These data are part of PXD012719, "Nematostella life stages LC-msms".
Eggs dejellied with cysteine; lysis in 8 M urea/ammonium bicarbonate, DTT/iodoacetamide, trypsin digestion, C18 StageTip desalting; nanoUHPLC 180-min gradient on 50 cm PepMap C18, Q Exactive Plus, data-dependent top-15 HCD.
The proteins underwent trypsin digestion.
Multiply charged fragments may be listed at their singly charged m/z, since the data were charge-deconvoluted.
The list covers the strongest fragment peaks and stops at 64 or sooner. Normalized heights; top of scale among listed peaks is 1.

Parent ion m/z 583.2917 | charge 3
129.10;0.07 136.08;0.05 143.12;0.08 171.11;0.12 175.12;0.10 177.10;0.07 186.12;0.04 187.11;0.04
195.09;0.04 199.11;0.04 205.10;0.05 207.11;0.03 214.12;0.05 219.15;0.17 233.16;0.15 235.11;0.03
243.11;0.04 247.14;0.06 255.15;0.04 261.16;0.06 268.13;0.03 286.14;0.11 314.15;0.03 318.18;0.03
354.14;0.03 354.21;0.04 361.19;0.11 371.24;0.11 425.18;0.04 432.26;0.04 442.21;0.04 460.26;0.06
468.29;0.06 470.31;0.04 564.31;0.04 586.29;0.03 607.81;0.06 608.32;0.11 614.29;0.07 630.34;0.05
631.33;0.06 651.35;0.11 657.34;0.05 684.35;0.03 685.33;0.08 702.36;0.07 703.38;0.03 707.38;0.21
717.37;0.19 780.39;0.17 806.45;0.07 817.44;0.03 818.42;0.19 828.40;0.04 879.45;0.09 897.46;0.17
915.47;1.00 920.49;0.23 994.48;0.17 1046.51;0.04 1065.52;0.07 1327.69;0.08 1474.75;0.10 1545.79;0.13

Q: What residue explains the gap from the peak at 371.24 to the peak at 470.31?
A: The spacing comes out at 99.07. That corresponds to valine (V), residue mass 99.07.

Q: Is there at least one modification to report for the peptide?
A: Yes: carbamidomethylation on C13.

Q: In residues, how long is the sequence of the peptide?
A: The peptide has 17 residues.

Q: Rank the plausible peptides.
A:
  FLGAAGNAMPTSC[Carbamidomethyl]VPVR, 99%

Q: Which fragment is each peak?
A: 143.12 = int(LG-CO) | 171.11 = int(LG) | 175.12 = y1 | 186.12 = y3^2 | 199.11 = int(PT) | 233.16 = a2 | 243.11 = int(AGN) | 261.16 = b2 | 268.13 = int(PTS-H2O) | 286.14 = int(PTS) | 314.15 = int(AAGN) | 318.18 = b3 | 354.21 = y3-NH3 | 371.24 = y3 | 432.26 = a5 | 460.26 = b5 | 470.31 = y4 | 614.29 = b7-NH3 | 630.34 = y5 | 631.33 = b7 | 684.35 = b8-H2O | 685.33 = b8-NH3 | 702.36 = b8 | 717.37 = y6 | 818.42 = y7 | 897.46 = y8-H2O | 915.47 = y8 | 1046.51 = y9